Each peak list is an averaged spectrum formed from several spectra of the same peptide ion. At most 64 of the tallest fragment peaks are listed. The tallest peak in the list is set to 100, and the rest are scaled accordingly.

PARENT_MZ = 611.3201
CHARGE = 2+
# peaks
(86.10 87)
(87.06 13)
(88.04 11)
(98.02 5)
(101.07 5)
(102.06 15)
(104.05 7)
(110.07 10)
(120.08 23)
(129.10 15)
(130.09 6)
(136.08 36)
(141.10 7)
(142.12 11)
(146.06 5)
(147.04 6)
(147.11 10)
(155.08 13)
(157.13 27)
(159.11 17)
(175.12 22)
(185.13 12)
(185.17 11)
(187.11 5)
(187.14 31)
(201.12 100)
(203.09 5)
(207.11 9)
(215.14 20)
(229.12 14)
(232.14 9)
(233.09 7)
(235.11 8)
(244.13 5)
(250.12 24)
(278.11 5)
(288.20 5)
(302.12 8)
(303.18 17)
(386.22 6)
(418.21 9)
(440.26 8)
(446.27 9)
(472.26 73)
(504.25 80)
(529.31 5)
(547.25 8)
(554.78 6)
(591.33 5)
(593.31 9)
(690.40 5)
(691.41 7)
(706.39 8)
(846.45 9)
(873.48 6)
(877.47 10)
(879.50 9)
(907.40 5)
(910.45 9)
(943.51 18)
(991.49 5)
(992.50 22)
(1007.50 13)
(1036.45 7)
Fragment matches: [(175.12, "y1 +R"), (288.20, "y2 +L"), (446.27, "y4 +AS"), (593.31, "y5 +M[+15.9949]"), (706.39, "y6 +L"), (910.45, "y8 +GM[+15.9949]"), (1007.50, "y9 +P"), (504.25, "y9(2+)"), (554.78, "y10(2+) +T"), (215.14, "b2 +IT"), (529.31, "y5-64"), (846.45, "y8-64"), (943.51, "y9-64"), (472.26, "y9-64(2+)"), (187.14, "a2"), (302.12, "internal PGM[+15.9949]"), (86.10, "immonium L/I"), (104.05, "immonium M")]
Suggested sequence: ITPGM[+15.9949]LM[+15.9949]ASLR
Conf.: near certain
Molecular formula: C51H92N14O16S2
Calculated mass: 1220.6257 Da
Matched intensity: 42%
Backbone bonds with an ion: 8 of 10
Species: Escherichia coli
Residues whose order the peaks leave open: G4-M5, A8-S9

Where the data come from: Sampled organism(s): Escherichia coli. The data were collected using HCD fragmentation.